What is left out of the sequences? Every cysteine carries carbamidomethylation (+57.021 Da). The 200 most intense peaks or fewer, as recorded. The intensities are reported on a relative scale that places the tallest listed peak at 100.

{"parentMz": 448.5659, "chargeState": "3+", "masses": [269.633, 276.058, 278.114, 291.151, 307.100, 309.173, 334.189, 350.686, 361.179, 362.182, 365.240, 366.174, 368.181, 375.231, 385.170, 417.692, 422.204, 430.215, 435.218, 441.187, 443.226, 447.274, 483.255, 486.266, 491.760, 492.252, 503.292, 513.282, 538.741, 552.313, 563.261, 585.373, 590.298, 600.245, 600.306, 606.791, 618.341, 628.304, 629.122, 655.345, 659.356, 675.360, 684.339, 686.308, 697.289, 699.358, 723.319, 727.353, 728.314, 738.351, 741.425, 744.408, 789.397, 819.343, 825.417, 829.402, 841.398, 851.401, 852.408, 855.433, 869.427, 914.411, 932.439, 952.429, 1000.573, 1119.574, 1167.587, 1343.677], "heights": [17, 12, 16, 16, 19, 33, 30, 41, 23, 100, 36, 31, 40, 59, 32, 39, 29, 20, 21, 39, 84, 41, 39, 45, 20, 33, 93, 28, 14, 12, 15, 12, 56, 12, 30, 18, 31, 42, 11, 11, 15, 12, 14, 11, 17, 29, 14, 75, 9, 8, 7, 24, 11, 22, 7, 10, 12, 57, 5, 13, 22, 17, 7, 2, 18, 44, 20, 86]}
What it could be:
#1 [-18.0106]-ELHLDHNQISR (0.70)
Peak labels:
m/z 362.182: b3
m/z 503.292: y4
m/z 443.226: internal-NQIS
m/z 727.353: b6
m/z 375.231: y3
m/z 851.401: y7-H2O
m/z 590.298: b5
m/z 486.266: y4-NH3
m/z 1119.574: y9
m/z 483.255: y8-NH3 2+
m/z 309.173: y5 2+
m/z 600.306: y5-NH3
m/z 334.189: a3
m/z 699.358: a6
m/z 869.427: y7
m/z 435.218: y7 2+
m/z 491.760: y8 2+
m/z 841.398: b7
m/z 852.408: y7-H2O isotope
m/z 952.429: b8-NH3

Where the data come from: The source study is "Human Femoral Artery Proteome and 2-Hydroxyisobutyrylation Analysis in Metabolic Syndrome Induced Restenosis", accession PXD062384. Sample source (organism): Homo sapiens. Peptides were generated by digestion with trypsin. Instrument for these spectra: timsTOF Pro. Fragment m/z values are singly charged equivalents where a charge could be assigned, and as recorded otherwise.